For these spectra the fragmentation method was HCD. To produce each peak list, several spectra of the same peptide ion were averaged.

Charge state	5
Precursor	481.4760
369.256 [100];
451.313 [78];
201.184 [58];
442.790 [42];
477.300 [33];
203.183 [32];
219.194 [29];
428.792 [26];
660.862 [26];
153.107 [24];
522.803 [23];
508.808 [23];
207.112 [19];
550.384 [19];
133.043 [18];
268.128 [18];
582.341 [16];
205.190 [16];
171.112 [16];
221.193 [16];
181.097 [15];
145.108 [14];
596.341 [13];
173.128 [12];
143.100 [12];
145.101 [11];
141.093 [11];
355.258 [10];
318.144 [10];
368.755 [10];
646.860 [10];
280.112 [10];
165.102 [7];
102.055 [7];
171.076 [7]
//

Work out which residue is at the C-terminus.
K = lysine.

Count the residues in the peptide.
The peptide has 12 residues.

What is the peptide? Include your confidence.
(+304.21)-K(+304.21)FC(+57.02)FEPTSFTVK(+304.21) (0.99)

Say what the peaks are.
Imm-E at 102.055, Imm-C(cam) at 133.043, b1(2+) at 369.256, b2(2+) at 442.790, y1 at 451.313, b3(2+) at 522.803, y2 at 550.384, b4(2+) at 596.341, b5(2+) at 660.862